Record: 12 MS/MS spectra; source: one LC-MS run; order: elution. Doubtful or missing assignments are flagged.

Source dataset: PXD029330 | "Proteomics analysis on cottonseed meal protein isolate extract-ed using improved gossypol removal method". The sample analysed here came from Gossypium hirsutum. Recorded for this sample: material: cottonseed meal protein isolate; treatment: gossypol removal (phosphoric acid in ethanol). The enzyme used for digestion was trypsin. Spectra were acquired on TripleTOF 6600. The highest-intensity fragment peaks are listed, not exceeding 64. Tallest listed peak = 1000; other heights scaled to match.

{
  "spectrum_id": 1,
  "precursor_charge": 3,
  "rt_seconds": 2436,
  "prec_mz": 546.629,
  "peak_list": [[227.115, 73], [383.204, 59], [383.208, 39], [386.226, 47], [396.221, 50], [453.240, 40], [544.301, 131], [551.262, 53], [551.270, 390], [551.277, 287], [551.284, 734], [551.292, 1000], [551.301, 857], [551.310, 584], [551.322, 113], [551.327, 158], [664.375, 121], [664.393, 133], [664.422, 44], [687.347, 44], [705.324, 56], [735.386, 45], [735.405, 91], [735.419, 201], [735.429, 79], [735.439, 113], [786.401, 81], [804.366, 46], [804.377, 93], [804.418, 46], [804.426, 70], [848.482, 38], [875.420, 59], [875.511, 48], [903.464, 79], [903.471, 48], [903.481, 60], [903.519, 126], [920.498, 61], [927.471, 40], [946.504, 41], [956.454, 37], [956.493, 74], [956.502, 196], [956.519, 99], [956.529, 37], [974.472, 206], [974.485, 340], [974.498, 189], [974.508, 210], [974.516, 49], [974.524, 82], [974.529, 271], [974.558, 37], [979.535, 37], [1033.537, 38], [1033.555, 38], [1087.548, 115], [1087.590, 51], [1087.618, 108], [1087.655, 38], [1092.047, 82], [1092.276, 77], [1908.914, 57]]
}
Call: no confident match

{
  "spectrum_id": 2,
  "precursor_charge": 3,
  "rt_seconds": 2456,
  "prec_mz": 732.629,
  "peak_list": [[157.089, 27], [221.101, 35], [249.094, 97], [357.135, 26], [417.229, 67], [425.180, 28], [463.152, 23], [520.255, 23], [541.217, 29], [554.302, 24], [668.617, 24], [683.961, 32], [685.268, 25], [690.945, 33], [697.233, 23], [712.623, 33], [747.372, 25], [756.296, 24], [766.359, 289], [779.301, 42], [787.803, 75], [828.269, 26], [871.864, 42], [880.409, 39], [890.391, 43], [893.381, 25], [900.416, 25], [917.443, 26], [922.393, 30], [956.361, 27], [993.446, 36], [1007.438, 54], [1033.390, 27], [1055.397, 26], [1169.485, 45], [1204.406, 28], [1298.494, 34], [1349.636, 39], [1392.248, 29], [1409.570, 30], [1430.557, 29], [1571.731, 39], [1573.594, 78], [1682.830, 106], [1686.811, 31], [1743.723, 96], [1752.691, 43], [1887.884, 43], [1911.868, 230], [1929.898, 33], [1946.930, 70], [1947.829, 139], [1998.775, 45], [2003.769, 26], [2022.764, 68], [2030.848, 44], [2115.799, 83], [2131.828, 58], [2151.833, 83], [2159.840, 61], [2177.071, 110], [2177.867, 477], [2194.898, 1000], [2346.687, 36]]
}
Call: not identified

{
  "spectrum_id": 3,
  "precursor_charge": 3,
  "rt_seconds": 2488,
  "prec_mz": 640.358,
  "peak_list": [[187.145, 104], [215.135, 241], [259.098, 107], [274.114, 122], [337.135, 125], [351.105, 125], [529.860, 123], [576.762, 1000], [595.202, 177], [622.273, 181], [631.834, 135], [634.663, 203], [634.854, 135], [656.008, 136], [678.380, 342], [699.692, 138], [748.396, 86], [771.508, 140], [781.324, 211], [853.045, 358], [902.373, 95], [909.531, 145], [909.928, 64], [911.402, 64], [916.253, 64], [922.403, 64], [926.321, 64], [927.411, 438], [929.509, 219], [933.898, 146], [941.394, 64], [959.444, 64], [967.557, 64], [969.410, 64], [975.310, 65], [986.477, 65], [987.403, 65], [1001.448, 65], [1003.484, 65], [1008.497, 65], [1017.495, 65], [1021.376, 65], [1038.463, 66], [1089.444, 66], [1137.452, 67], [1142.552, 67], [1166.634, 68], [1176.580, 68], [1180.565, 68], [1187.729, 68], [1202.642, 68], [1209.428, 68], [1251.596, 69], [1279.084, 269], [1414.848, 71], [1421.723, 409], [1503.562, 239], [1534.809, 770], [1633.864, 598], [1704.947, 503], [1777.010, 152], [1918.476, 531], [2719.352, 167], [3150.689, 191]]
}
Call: unknown

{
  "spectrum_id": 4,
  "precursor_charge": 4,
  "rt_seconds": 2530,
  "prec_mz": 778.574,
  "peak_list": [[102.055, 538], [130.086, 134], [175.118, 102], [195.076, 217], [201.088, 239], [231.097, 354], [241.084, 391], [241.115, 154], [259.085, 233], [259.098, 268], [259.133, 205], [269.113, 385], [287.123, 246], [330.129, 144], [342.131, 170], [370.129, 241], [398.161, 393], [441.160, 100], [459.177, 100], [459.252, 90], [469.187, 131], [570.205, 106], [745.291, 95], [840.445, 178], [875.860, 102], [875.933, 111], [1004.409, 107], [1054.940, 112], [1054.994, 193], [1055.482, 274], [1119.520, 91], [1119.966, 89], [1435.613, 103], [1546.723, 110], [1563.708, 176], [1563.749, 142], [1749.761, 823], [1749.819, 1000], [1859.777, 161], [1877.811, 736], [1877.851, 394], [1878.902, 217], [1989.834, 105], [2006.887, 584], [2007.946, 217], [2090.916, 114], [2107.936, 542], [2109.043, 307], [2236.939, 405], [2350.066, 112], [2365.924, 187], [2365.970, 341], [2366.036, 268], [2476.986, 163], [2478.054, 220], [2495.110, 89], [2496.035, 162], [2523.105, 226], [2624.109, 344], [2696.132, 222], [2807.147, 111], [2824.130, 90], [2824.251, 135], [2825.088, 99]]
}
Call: no peptide assigned

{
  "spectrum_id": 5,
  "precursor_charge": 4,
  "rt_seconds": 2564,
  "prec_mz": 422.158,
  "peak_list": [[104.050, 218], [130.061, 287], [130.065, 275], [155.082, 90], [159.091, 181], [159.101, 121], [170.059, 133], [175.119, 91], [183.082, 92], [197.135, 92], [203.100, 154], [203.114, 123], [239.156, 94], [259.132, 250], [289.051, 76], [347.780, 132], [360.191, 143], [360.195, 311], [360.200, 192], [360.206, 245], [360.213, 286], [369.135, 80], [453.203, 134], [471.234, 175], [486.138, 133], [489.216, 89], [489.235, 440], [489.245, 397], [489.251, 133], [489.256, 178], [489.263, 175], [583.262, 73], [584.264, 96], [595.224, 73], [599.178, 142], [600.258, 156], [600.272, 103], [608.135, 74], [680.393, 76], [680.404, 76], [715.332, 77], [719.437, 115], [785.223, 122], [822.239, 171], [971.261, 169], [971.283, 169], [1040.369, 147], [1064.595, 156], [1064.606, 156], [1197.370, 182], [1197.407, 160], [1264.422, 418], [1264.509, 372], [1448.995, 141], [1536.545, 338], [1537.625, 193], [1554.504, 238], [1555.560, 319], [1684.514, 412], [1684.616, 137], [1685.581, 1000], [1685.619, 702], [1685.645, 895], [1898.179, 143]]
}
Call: no confident match

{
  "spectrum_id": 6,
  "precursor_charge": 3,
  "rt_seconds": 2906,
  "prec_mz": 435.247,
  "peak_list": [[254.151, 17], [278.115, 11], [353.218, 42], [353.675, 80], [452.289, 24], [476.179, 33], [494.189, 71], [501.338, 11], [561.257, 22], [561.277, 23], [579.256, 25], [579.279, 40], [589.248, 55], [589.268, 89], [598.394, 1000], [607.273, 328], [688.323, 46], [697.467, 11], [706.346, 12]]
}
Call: ESYNIVPGVVVK
Assignment confidence: 0.90
Modified residues: none
Explained peaks:
mz,ion
501.338,y5
598.394,y6
697.467,y7
494.189,b4
607.273,b5
706.346,b6
476.179,b4-H2O
589.268,b5-H2O
688.323,b6-H2O
579.279,a5
254.151,internal-VPG
278.115,internal-YN
353.218,internal-VPGV
452.289,internal-PGVVV

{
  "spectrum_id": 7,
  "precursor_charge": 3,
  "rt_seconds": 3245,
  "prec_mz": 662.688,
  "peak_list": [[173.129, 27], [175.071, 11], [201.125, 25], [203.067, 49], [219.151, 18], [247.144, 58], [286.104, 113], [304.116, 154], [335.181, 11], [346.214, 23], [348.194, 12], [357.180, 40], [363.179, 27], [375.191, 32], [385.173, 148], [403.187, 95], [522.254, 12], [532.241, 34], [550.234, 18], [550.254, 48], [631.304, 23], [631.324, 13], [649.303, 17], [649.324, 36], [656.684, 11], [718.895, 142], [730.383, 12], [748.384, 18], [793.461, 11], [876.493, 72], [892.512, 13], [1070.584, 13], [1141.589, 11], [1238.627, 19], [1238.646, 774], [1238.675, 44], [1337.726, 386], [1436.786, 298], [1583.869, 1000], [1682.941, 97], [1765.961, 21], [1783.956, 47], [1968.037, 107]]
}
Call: SDTVFVVPAGHPFVTVASR
Assignment confidence: 0.99
Modified residues: none
Explained peaks:
mz,ion
876.493,y8
1070.584,y10
1141.589,y11
1238.675,y12
1337.726,y13
1436.786,y14
718.895,y14 2+
1583.869,y15
1682.941,y16
1783.956,y17
892.512,y17 2+
203.067,b2
304.116,b3
403.187,b4
550.254,b5
649.324,b6
748.384,b7
1765.961,y17-H2O
286.104,b3-H2O
385.173,b4-H2O
532.241,b5-H2O
631.304,b6-H2O
730.383,b7-H2O
175.071,a2
375.191,a4
522.254,a5
656.684,prec-H2O 3+
173.129,internal-TV-CO
201.125,internal-TV
219.151,internal-VF-CO
247.144,internal-VF
346.214,internal-VFV
348.194,internal-TVF
363.179,internal-PAGH

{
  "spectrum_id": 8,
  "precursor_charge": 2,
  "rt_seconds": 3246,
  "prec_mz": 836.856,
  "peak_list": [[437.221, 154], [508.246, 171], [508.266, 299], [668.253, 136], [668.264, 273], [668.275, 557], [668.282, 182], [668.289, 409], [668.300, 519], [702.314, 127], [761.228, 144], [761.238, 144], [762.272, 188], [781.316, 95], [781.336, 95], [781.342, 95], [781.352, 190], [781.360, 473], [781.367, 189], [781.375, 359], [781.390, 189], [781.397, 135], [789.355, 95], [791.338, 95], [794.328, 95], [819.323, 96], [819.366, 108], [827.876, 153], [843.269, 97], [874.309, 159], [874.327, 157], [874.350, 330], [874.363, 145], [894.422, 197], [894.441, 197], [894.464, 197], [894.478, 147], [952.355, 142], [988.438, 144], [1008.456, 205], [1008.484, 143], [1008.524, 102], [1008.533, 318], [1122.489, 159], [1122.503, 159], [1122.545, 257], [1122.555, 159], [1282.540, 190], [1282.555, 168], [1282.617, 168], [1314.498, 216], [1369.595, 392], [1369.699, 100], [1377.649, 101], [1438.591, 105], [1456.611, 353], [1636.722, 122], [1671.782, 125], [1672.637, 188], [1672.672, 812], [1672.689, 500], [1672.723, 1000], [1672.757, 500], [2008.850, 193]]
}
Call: ESSSC[Carbamidomethyl]NNLLC[Carbamidomethyl]AFDR
Assignment confidence: 0.99
Modified residues: carbamidomethylation on C5 and carbamidomethylation on C10
Explained peaks:
mz,ion
437.221,y3
508.246,y4
668.282,y5
781.367,y6
894.441,y7
1008.484,y8
1122.545,y9
1282.555,y10
1369.595,y11
1456.611,y12
1438.591,y12-H2O
761.238,b7-H2O
874.327,b8-H2O
1672.689,prec

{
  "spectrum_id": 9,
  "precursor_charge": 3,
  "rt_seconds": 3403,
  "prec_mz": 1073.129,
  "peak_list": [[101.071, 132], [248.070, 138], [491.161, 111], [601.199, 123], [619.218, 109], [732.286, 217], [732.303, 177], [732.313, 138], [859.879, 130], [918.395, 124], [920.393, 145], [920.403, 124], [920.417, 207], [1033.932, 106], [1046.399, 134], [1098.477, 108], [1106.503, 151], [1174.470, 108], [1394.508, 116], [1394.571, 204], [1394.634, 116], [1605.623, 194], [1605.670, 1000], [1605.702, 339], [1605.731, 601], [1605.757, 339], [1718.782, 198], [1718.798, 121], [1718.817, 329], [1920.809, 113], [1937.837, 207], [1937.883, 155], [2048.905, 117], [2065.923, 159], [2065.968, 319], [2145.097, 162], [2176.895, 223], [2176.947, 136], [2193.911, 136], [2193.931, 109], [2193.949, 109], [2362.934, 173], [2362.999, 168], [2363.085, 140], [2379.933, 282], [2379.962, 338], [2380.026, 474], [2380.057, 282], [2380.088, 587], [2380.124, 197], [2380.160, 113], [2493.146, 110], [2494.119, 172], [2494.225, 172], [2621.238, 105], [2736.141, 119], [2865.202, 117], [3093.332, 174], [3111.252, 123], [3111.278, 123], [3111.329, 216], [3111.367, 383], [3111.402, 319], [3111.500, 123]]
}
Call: no reliable match

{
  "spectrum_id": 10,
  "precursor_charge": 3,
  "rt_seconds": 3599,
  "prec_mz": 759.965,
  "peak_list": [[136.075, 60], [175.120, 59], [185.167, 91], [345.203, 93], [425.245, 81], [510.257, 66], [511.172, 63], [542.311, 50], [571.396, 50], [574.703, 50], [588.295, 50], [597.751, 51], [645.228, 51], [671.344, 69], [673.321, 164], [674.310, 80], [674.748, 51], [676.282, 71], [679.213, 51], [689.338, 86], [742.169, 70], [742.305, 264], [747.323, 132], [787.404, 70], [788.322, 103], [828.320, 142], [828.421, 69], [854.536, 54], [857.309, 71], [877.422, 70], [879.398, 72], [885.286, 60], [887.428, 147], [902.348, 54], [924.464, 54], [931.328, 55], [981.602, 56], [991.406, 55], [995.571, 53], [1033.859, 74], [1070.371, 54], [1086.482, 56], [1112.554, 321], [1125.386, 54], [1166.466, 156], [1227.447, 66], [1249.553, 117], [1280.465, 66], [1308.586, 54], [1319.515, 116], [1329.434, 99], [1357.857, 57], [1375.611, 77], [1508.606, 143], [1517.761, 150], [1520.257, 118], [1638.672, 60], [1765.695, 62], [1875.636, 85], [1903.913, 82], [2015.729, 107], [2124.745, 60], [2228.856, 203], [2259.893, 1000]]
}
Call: not identified

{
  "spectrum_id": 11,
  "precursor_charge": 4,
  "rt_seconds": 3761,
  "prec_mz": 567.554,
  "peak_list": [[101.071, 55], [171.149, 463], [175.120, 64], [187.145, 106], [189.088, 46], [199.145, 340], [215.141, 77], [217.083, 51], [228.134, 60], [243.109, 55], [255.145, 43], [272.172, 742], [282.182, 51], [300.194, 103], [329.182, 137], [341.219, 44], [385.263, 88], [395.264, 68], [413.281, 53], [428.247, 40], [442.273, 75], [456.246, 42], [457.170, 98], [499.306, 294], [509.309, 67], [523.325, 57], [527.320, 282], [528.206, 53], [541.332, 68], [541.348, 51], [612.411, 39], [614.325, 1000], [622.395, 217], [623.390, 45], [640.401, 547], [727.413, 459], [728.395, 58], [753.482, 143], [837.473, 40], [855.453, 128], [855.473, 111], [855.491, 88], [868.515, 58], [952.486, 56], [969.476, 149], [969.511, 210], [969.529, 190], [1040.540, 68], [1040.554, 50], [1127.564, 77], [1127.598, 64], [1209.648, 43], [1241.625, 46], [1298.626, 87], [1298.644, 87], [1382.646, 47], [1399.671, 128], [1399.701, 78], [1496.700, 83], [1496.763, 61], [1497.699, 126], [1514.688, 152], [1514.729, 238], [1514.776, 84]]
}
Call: VVTINLLDTGNSANQLDNIPR
Assignment confidence: 0.99
Modified residues: none
Explained peaks:
mz,ion
175.120,y1
272.172,y2
385.263,y3
499.306,y4
614.325,y5
727.413,y6
855.473,y7
969.511,y8
1040.554,y9
1127.564,y10
1241.625,y11
1298.644,y12
1399.701,y13
1514.729,y14
199.145,b2
300.194,b3
413.281,b4
527.320,b5
640.401,b6
753.482,b7
868.515,b8
255.145,y2-NH3
837.473,y7-H2O
952.486,y8-NH3
1382.646,y13-NH3
1496.700,y14-H2O
1497.699,y14-NH3
282.182,b3-H2O
395.264,b4-H2O
509.309,b5-H2O
622.395,b6-H2O
1209.648,b12-H2O
171.149,a2
612.411,a6
187.145,internal-TI-CO
189.088,internal-DT-CO
215.141,internal-TI
217.083,internal-DT
228.134,internal-IN
243.109,internal-NQ
329.182,internal-TIN
341.219,internal-INL
456.246,internal-NLLD
101.071,imm(Q)

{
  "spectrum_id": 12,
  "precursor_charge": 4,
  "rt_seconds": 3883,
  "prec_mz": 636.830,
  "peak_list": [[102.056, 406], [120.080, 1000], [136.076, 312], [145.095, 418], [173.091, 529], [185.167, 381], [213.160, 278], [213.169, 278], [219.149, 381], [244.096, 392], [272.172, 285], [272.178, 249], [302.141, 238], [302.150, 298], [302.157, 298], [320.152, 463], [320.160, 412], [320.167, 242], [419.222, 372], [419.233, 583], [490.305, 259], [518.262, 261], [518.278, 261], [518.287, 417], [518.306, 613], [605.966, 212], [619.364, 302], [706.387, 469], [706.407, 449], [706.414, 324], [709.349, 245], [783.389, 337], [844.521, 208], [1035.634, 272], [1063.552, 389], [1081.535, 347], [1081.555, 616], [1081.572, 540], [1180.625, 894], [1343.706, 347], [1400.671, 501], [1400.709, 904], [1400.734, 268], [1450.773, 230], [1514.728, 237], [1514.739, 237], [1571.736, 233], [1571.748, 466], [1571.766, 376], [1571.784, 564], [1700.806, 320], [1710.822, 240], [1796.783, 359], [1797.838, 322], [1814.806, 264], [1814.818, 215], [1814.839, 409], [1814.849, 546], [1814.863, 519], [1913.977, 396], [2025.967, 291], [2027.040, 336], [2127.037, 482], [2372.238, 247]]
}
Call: ATFVVLVNEGNGYVEM[Oxidation]VSPHLPR
Assignment confidence: 0.99
Modified residues: oxidation on M16
Explained peaks:
mz,ion
272.172,y2
619.364,y5
706.407,y6
1081.555,y9
1180.625,y10
1400.709,y12
1514.739,y13
1571.766,y14
1700.806,y15
1814.849,y16
2027.040,y18
1063.552,y19 2+
709.349,y19 3+
2372.238,y21
173.091,b2
320.160,b3
419.233,b4
518.306,b5
1797.838,y16-NH3
302.150,b3-H2O
145.095,a2
490.305,a5
185.167,internal-VL-CO
213.160,internal-VL
244.096,internal-NE
102.056,imm(E)
120.080,imm(F)
136.076,imm(Y)